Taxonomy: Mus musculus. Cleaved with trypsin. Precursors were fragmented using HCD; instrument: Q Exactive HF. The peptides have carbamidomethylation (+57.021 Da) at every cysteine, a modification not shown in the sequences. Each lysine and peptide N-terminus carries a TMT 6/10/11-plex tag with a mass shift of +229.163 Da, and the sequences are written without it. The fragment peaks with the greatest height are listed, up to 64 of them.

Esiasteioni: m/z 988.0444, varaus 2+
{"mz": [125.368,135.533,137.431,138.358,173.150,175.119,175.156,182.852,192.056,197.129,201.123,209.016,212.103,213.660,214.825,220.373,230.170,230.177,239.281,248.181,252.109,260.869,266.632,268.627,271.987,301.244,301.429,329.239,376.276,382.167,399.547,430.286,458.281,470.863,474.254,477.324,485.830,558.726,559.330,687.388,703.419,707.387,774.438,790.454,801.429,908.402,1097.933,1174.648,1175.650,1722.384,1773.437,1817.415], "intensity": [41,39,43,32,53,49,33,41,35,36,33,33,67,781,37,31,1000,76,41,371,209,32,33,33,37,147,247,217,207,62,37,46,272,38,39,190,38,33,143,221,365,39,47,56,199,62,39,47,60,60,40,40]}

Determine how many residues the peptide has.
Residue count: 14.

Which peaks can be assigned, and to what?
376.276 y(1), 477.324 y(2), 703.419 y(4), 790.454 y(5), 1174.648 y(9), 329.239 b(1), 458.281 b(2), 559.330 b(3), 687.388 b(4), 801.429 b(5), 301.244 a(1), 430.286 a(2), 230.170 tag ion, 1175.650 y(9) iso1

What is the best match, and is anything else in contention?
VETQNPSLSSPETK [almost certain]